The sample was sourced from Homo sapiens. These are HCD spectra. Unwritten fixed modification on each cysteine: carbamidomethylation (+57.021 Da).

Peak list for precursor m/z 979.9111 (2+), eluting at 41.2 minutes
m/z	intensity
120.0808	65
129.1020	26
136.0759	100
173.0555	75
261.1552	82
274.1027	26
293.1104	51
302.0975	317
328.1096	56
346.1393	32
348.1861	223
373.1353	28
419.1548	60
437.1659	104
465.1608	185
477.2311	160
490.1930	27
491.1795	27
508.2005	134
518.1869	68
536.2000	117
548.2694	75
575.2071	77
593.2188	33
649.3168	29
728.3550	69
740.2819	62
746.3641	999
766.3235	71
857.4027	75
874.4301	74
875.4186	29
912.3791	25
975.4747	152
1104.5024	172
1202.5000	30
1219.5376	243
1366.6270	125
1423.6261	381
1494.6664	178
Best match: N(deam)GEYAGFDETQPTAESGGK (99%)
Precursor error: -5.2 ppm
Explained intensity: 93%
Protein's organism: Homo sapiens
Observed mass: 1957.808 Da
Stretches of unproven order: N1-G2, G17-K19
What each peak is:
mz,ion
120.0808,imm. F
129.1020,y1-H2O
136.0759,imm. Y
173.0555,b2
261.1552,y3
274.1027,a3
293.1104,internal EY
302.0975,b3
348.1861,y4
437.1659,a4
465.1608,b4
477.2311,y5
508.2005,a5
518.1869,b5-H2O
536.2000,b5
548.2694,y6
575.2071,b6-H2O
593.2188,b6
649.3168,y7
728.3550,y8-H2O
740.2819,b7
746.3641,y8
857.4027,y9-NH3
874.4301,y9
975.4747,y10
1104.5024,y11
1202.5000,y12-NH3
1219.5376,y12
1366.6270,y13
1423.6261,y14
1494.6664,y15